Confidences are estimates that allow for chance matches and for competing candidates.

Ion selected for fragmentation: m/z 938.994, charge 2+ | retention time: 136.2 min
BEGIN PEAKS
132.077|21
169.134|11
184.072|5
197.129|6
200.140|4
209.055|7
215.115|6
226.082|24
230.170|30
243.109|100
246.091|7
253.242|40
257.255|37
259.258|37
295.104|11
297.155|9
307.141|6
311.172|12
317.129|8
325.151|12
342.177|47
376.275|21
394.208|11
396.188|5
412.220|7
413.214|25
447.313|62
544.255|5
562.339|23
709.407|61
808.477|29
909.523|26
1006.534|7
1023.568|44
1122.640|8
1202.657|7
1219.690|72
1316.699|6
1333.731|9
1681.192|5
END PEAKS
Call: NQVAMNPVNTVFDAK(tmt) 0.99
Formula: C79[13C]4H134N21[15N]O25S
Monoisotopic mass: 1875.9716 Da
Bonds covered: 13 of 14
Measured neutral mass: 1875.973 Da
Residues whose order the peaks leave open: N1-Q2
Ion assignments: int PV-CO 169.134, int PV 197.129, a2 215.115, b2-NH3 226.082, tag ion 230.170, b2 243.109, int MN 246.091, int NPV 311.172, int AMN 317.129, b3-NH3 325.151, b3 342.177, y1 376.275, b4-NH3 396.188, int PVNT 412.220, b4 413.214, y2 447.313, b5 544.255, y3 562.339, y4 709.407, y5 808.477, y6 909.523, y7-NH3 1006.534, y7 1023.568, y8 1122.640, y9-NH3 1202.657, y9 1219.690, y10-NH3 1316.699, y10 1333.731

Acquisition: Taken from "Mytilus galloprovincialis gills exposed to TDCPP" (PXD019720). Derived from Mytilus galloprovincialis. The sample: run type: fraction series; material: gills; mixed conditions: control, solvent control (acetone) and TDCPP 10 µg/L at 7 and 28 days; extract: high pH reversed-phase peptide fraction; fraction: fraction 4. Proteins were digested with trypsin. The spectra were recorded on LTQ Orbitrap Elite.